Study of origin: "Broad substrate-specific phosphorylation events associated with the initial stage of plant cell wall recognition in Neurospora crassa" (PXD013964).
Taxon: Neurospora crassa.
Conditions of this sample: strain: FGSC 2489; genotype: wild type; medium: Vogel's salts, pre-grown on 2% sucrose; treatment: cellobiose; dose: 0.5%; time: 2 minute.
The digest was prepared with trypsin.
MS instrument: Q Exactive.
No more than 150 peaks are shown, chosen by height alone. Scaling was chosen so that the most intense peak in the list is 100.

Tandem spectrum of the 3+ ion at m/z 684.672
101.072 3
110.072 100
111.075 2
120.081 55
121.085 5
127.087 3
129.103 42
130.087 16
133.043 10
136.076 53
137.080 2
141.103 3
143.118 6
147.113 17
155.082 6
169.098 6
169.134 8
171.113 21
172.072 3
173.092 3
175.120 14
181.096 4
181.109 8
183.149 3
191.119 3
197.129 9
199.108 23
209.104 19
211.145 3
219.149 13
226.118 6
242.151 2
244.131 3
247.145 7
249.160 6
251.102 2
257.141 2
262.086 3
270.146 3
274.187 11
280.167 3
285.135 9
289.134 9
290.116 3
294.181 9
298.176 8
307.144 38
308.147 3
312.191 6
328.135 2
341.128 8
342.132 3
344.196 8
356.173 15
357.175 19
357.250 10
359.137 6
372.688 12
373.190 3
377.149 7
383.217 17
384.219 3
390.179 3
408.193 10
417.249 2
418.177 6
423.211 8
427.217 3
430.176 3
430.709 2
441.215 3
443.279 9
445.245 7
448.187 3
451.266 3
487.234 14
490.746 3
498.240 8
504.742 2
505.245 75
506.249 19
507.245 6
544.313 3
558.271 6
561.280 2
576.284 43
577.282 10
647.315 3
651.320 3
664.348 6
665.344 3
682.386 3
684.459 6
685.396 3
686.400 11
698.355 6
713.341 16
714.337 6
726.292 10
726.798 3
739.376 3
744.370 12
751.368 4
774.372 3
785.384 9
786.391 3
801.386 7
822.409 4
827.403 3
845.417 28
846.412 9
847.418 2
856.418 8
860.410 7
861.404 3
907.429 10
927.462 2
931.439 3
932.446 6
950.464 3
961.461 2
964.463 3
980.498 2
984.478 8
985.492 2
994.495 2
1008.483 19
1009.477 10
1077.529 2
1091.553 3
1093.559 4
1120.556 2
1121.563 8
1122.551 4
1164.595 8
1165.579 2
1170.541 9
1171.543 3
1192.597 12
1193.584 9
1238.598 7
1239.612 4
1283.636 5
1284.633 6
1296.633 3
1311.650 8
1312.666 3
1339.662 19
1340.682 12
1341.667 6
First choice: TPLDRFDYLAFHAPTC[Carbamidomethyl]K
Certainty: 99%
Mods: carbamidomethylation on C16
Theoretical neutral mass: 2050.9935 Da
Intensity explained: 63%
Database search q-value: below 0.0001
Source protein: Hydroxymethylglutaryl-CoA synthase (NCU03922, Q1K5Z3)
Position in protein: 246-262
Organism: Neurospora crassa
Observed mass: 2050.994 Da
Residues whose order the peaks leave open: T1-P2, R5-D7
Annotation: 147.113 [y1]; 307.144 [y2]; 408.193 [y3]; 505.245 [y4]; 576.284 [y5]; 713.341 [y6]; 357.175 [y6(2+)]; 860.410 [y7]; 430.709 [y7(2+)]; 931.439 [y8]; 927.462 [y15(2+)]; 199.108 [b2]; 312.191 [b3]; 427.217 [b4]; 845.417 [b7]; 423.211 [b7(2+)]; 1008.483 [b8]; 504.742 [b8(2+)]; 1121.563 [b9]; 561.280 [b9(2+)]; 1192.597 [b10]; 1339.662 [b11]; 129.103 [y1-H2O]; 130.087 [y1-NH3]; 289.134 [y2-H2O]; 290.116 [y2-NH3]; 390.179 [y3-H2O]; 487.234 [y4-H2O]; 558.271 [y5-H2O]; 181.096 [b2-H2O]; 294.181 [b3-H2O]; 827.403 [b7-H2O]; 171.113 [a2]; 141.103 [AP-CO internal]; 169.098 [AP internal]; 181.109 [HA-CO internal]; 183.149 [PL-CO internal]; 209.104 [HA internal]; 211.145 [PL internal]; 257.141 [FH-CO internal]; 262.086 [TC[Carbamidomethyl] internal]; 270.146 [APT internal]; 285.135 [FH internal]; 341.128 [PTC[Carbamidomethyl]-H2O internal]; 356.173 [AFH internal]; 359.137 [PTC[Carbamidomethyl] internal]; 430.176 [APTC[Carbamidomethyl] internal]; 744.370 [PLDRFD internal]; 110.072 [H immonium]; 120.081 [F immonium]; 133.043 [C(cam) immonium]; 136.076 [Y immonium]; 111.075 [H immonium M+1]; 121.085 [F immonium M+1]; 137.080 [Y immonium M+1]; 308.147 [y2 M+1]; 342.132 [PTC[Carbamidomethyl]-H2O internal M+1]; 506.249 [y4 M+1]; 577.282 [y5 M+1]